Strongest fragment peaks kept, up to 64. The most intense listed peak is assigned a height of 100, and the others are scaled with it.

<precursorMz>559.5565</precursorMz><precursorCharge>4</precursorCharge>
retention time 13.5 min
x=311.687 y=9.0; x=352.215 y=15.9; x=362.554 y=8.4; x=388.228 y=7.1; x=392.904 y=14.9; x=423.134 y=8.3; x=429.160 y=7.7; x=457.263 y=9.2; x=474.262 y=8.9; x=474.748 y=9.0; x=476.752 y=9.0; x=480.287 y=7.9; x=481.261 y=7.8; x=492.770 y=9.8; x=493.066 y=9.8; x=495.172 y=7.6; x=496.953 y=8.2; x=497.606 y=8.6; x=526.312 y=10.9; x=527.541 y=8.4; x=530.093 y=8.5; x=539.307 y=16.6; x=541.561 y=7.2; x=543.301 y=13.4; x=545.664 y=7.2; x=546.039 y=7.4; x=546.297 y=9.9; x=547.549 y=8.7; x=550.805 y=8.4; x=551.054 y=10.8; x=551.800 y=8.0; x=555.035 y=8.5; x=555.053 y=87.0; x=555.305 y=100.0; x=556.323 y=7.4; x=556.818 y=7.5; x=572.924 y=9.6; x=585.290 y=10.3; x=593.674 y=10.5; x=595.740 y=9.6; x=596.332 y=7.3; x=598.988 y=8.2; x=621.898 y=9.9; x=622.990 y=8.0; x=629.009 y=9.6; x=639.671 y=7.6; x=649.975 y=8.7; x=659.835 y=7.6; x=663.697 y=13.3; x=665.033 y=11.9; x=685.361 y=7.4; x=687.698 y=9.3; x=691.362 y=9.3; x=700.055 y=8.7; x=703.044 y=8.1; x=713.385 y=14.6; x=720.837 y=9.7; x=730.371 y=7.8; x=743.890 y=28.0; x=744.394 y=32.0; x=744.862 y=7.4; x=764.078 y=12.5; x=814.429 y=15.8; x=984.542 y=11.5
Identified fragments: 585.290 y(5) | 713.385 y(6) +K | 814.429 y(7) +T | 984.542 y(9) +AV | 492.770 y(9)++ | 556.818 y(10)++ +K | 743.890 y(14)++ | 481.261 y(18)++++ | 665.033 y(19)+++ +A | 691.362 y(13)-H2O++ | 474.748 b(9)-NH3++ | 555.053 prec-H2O++++ | 555.305 prec-NH3++++ | 744.394 y(14)++ isotope
Top hit: ELAKHAVSEGTKAVTKYTSSK
Estimated probability: 0.90
Modified residues: none
Elemental formula: C97H163N27O33
Monoisotopic mass: 2234.1907 Da
Mass error: +2.8 ppm
Explained intensity: 43%
Bond coverage: 8 of 20
Measured neutral mass: 2234.197 Da
Residues whose order the peaks leave open: E1-L2, K4-V7, S8-T11, A13-V14, Y17-K21

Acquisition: The analysed material came from Mus musculus. Recorded for this sample: material: liver; extract: endogenous peptide extract. There was no protease digestion in this experiment. MS instrument: timsTOF HT.